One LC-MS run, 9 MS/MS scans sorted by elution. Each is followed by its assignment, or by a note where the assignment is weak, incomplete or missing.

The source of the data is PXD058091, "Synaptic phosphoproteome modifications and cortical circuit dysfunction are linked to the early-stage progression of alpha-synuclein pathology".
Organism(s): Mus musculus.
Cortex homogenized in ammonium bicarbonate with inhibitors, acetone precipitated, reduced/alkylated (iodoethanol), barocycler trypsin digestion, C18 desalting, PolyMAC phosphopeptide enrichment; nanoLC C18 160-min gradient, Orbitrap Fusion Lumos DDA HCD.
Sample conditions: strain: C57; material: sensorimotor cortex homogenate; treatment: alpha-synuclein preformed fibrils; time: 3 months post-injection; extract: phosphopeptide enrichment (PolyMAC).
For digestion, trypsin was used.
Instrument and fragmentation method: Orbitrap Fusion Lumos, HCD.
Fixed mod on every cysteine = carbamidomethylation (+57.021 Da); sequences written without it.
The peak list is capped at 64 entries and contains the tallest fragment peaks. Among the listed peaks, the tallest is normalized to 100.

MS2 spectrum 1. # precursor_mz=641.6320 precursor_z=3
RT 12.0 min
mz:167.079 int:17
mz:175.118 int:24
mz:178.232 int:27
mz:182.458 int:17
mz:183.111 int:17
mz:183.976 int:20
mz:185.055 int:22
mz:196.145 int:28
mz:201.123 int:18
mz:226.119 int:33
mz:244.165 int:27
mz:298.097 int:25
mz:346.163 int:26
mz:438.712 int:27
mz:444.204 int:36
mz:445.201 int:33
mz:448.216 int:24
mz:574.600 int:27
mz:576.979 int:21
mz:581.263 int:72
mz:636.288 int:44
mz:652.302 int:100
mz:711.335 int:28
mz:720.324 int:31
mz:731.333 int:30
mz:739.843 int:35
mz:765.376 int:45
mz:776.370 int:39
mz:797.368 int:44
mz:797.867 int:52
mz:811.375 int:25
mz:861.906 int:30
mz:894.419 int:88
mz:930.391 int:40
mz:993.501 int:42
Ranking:
  SNKN(deam)GGNQEVEIAHCHK: 95%
Modifications: deamidation on N4
Order taken from the database: S1-K3, G6-E9, C15-K17
Assigned peaks:
  185.055 b2-NH3+
  298.097 internal HC
  438.712 y7-H2O++
  444.204 y3+
  445.201 b4+
  581.263 y4+
  636.288 b12++
  652.302 y5+
  711.335 y12++
  731.333 b14-H2O++
  739.843 y13++
  765.376 y6+
  797.368 y14++
  797.867 y14++ iso1
  894.419 y7+
  930.391 b9+
  993.501 y8+

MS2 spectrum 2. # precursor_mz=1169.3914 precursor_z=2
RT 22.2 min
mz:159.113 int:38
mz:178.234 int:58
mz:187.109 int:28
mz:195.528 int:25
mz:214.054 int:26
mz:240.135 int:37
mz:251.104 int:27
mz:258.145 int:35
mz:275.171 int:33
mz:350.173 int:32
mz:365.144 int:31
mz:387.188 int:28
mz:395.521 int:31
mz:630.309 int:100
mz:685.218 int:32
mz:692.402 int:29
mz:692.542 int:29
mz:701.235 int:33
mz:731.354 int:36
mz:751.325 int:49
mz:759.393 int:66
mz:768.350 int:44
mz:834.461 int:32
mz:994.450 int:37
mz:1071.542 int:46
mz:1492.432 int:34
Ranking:
  SVYSGQDDES(ph)PES(ph)S(ph)PEEQK: 30%
  SVYS(ph)GQDDES(ph)PESS(ph)PEEQK: 20%
Assigned peaks (best match):
  159.113 a2+
  187.109 b2+
  258.145 y2-NH3+
  275.171 y2+
  350.173 b3+
  387.188 y3-NH3+
  630.309 y5+

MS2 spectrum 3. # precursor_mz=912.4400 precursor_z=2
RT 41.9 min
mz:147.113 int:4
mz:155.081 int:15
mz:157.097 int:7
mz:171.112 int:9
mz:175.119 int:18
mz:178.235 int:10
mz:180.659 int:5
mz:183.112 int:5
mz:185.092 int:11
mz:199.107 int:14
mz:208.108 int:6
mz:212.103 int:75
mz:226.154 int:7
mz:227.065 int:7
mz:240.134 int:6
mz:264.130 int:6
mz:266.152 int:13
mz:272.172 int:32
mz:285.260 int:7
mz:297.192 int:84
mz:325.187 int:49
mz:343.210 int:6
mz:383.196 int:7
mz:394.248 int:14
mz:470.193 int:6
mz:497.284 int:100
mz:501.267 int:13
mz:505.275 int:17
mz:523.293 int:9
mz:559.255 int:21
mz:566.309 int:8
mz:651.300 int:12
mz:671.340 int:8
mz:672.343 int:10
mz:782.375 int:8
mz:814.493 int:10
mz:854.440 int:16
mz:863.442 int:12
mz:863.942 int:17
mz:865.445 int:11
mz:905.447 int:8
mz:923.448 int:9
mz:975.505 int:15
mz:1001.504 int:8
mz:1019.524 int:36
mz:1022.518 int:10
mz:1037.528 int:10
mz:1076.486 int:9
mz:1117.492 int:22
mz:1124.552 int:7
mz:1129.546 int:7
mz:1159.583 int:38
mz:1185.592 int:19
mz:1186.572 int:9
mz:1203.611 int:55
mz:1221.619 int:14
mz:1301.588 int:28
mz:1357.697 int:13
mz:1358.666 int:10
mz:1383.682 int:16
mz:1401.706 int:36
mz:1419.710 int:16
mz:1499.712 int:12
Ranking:
  PGGLPTPSPGPTTS(ph)PGPAR: 95%
Modifications: phosphorylation on S14
Order taken from the database: P1-G2, P5-T6, P7-S8, P9-S14, P15-G16, P17-A18
Assigned peaks:
  155.081 b2+
  157.097 internal PS-CO
  171.112 internal GL
  175.119 y1+
  185.092 internal PS
  199.107 internal PT
  212.103 b3+
  297.192 a4+
  325.187 b4+
  343.210 y3+
  497.284 y5+
  505.275 b6-H2O+
  523.293 b6+
  559.255 y11++
  566.309 y6-H3PO4+
  651.300 y13++
  863.442 parent-H3PO4++
  863.942 parent-H3PO4++ iso1
  865.445 y9-H3PO4+
  1019.524 y11-H3PO4+
  1117.492 y11+
  1203.611 y13-H3PO4+
  1301.588 y13+
  1383.682 b16-H3PO4+
  1401.706 y15-H3PO4+

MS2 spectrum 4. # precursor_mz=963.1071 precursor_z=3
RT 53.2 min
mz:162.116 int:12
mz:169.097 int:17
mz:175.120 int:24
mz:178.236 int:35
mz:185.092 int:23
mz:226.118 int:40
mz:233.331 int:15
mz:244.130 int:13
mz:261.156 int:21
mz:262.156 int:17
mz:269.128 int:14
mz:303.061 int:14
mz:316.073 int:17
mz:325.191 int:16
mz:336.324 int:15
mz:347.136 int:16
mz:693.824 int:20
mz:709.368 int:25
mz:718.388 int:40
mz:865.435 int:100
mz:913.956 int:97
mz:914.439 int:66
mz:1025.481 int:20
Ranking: no peptide assigned

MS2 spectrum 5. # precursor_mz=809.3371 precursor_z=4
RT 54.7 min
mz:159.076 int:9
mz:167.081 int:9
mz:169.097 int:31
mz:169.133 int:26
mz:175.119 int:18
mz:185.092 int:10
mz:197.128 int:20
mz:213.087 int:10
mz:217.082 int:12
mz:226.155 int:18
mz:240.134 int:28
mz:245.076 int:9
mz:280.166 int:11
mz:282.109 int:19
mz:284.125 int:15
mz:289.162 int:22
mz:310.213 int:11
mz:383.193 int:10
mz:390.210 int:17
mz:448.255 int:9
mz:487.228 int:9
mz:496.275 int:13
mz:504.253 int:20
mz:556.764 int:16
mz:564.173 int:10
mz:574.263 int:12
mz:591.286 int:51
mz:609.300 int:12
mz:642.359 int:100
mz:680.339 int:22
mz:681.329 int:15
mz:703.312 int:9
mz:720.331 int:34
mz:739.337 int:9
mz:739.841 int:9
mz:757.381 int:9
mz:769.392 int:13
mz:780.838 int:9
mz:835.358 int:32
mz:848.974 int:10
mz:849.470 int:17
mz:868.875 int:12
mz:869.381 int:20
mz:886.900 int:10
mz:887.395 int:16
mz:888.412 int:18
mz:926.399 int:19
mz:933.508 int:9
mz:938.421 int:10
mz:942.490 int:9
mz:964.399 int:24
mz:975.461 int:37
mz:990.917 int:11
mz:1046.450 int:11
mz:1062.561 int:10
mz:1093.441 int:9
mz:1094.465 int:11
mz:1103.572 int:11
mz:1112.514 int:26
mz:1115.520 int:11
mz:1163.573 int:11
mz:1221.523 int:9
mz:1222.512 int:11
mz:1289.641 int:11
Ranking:
  VGDKEKAS(ph)ETEEN(deam)GSDSFMHSMDPQLER: 90%
Modifications: phosphorylation on S8 and deamidation on N13
Order taken from the database: V1-E11, G14-D16, S17-M19, P24-E27
Assigned peaks:
  175.119 y1+
  383.193 b4-NH3+
  556.764 y9++
  642.359 y5+
  739.337 y12++
  739.841 y12++ iso1
  757.381 y6+
  868.875 y15++
  869.381 y15++ iso1
  888.412 y7+
  926.399 y16++
  975.461 y8+
  990.917 y17++
  1112.514 y9+

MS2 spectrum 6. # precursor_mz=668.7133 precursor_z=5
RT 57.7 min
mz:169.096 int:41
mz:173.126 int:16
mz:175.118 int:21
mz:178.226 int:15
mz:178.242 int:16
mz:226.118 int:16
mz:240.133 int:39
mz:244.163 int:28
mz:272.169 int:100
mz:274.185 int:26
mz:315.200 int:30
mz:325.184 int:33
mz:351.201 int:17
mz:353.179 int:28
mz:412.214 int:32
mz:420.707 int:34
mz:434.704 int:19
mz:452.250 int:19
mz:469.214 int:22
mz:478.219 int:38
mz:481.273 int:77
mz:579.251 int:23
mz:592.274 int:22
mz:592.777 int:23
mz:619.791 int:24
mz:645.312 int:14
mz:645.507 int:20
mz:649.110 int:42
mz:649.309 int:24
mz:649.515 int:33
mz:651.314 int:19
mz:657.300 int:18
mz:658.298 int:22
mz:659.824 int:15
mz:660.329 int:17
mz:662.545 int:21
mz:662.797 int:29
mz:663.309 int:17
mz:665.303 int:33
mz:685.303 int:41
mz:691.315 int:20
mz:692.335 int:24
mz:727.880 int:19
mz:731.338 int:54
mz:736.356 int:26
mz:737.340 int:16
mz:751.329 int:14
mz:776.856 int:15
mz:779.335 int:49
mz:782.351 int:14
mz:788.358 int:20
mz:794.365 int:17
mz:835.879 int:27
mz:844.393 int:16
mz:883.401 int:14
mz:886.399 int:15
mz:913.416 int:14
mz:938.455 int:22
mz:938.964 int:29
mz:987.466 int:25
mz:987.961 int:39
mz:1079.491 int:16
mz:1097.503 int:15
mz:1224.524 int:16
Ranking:
  RPFTNDHSLDEGMGLVHSNTATEHIPS(ph)PAK via the M+1 peak: 90%
Modifications: phosphorylation on S27
Order taken from the database: R1-D6, L9-D10, E11-G12, M13-G14, V16-S18, N19-T22, E23-H24, P26-S27, P28-K30
Assigned peaks:
  315.200 y3+
  434.704 b7++
  469.214 b8-H2O++
  478.219 b8++
  481.273 y5-H3PO4+
  579.251 y5+
  592.274 b10++
  592.777 b10++ iso1
  657.300 y18+++
  665.303 b18+++
  685.303 b12++
  692.335 y6+
  731.338 b6+
  736.356 y14-H3PO4++
  779.335 b14++
  794.365 b22+++
  835.879 b15++

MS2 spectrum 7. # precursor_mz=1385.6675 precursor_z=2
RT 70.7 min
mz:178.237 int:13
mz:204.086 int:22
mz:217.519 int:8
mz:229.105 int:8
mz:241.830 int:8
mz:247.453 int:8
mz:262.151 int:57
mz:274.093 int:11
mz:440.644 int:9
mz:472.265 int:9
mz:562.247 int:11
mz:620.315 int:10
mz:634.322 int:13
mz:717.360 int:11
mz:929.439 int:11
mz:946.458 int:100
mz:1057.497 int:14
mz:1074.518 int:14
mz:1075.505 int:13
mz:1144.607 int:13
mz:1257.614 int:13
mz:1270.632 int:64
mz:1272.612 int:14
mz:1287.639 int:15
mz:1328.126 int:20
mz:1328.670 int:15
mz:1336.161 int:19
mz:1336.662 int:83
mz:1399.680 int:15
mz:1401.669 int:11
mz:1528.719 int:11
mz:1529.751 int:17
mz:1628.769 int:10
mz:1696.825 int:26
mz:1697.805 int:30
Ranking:
  ASSLNFLNKS(ph)VEEPVQPGGTGLSDSR via the M+1 peak: 80%
Assigned peaks:
  262.151 y2+
  634.322 y6+
  717.360 y7-H2O+
  929.439 y10-NH3+
  946.458 y10+
  1057.497 y11-NH3+
  1074.518 y11+
  1075.505 y20++
  1270.632 y13+
  1336.161 parent-H3PO4++
  1336.662 parent-H3PO4++ iso1
  1399.680 y14+
  1528.719 y15+
  1696.825 y17-H3PO4+

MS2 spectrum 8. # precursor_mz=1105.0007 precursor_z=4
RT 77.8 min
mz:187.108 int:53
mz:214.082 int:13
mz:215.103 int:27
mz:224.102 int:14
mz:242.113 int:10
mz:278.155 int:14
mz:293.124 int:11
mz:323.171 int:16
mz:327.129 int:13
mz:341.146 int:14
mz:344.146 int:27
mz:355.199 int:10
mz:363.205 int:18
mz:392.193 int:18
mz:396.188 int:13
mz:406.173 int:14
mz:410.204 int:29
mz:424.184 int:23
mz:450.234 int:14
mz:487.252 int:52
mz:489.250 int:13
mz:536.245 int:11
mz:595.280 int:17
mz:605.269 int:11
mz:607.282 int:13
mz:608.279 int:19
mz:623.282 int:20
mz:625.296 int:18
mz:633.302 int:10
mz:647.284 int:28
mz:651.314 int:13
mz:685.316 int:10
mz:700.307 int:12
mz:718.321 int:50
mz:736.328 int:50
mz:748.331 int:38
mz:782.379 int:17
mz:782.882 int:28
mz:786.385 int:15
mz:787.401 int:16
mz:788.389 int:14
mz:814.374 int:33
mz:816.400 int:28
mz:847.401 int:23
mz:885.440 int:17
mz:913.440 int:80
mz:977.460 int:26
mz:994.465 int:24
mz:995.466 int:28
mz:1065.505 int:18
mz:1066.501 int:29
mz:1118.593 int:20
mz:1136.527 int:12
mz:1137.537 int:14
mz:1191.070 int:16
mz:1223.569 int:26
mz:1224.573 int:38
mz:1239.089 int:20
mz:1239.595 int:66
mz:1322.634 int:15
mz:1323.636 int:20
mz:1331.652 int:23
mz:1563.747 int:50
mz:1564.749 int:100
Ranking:
  TTGQVCTIDQGQM(ox)GFMHHPPFFTSEPPSIYQWVSSCLK via the M+2 peak: 15%
  TTGQVCTIDQGQMGFM(ox)HHPPFFTSEPPSIYQWVSSCLK via the M+2 peak: 15%
  TTGQVCTIDQ(deam)GQM(ox)GFMHHPPFFTSEPPSIYQWVSSCLK via the M+1 peak: 10%
  TTGQVCTIDQGQ(deam)M(ox)GFMHHPPFFTSEPPSIYQWVSSCLK via the M+1 peak: 10%
Assigned peaks (best match):
  242.113 b3-H2O+
  487.252 b5+
  489.250 y4-H2O+
  647.284 b6+
  748.331 b7+
  1322.634 y22++

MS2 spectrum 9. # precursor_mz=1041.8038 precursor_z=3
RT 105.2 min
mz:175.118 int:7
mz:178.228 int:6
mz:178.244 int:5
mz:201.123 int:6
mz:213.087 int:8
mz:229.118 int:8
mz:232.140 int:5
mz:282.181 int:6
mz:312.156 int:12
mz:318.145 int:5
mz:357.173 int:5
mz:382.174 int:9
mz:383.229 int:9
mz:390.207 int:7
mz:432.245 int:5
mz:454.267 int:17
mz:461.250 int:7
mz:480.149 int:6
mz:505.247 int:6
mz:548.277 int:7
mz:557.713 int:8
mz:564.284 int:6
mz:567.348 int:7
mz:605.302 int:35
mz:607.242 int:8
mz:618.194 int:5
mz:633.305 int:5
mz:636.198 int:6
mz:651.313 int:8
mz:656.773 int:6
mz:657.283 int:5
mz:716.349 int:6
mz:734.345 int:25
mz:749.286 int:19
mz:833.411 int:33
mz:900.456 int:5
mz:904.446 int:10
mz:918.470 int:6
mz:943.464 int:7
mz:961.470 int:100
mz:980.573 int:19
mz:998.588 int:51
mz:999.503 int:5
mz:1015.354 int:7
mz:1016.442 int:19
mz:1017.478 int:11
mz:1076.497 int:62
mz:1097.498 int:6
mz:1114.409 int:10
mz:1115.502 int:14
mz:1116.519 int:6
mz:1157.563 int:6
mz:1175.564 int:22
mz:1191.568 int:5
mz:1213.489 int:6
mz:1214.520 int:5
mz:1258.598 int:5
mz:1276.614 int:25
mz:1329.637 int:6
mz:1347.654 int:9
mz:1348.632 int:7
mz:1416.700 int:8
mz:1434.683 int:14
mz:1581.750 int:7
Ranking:
  SPS(ph)QS(ph)SLPAVVVETFSATVN(deam)GAVEGSAGTGR: 90%
Modifications: phosphorylation on S3, phosphorylation on S5 and deamidation on N20
Order taken from the database: S1-Q4, S5-A9, V12-T14, G28-T29
Assigned peaks:
  175.118 y1+
  201.123 internal SL
  229.118 internal VE
  232.140 y2+
  282.181 internal LPA
  382.174 b4-H3PO4+
  390.207 y4+
  461.250 y5+
  480.149 b4+
  548.277 y6+
  605.302 y7+
  636.198 b6-H3PO4+
  734.345 y8+
  749.286 b7-H3PO4+
  833.411 y9+
  904.446 y10+
  943.464 y11-H2O+
  961.470 y11+
  1015.354 b9+
  1016.442 b10-H3PO4+
  1076.497 y12+
  1157.563 y13-H2O+
  1175.564 y13+
  1213.489 b11+
  1258.598 y14-H2O+
  1276.614 y14+
  1329.637 y15-H2O+
  1347.654 y15+
  1434.683 y16+
  1581.750 y17+